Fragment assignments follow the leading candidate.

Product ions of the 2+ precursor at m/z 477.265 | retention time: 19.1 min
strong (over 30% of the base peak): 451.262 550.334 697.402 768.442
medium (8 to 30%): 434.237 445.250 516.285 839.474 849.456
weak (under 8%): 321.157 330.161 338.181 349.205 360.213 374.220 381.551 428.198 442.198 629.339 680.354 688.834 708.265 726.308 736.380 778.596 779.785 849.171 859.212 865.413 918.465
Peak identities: 338.181 -> y(2) +YR | 451.262 -> y(3) +I | 550.334 -> y(4) +V | 697.402 -> y(5) +F | 349.205 -> y(5)^2+ | 768.442 -> y(6) +A | 839.474 -> y(7) +A | 321.157 -> y(2)-NH3 | 434.237 -> y(3)-NH3
Putative peptide: NAAFVIYR [almost certain]
PTMs: none | Calculated monoisotopic mass: 952.5131 Da | Residues whose order the peaks leave open: Y7-R8

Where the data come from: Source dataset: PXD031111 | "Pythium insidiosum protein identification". The sample under study is from Pythium sp. PV So7. Conditions of this sample: strain: Pi-S; material: cell-free culture filtrate; medium: Sabouraud dextrose broth; time: 7 days; treatment: 37 °C (body temperature). The peptides come from proteins digested with trypsin. Tandem mass spectra were obtained on Bruker Daltonics micrOTOF series.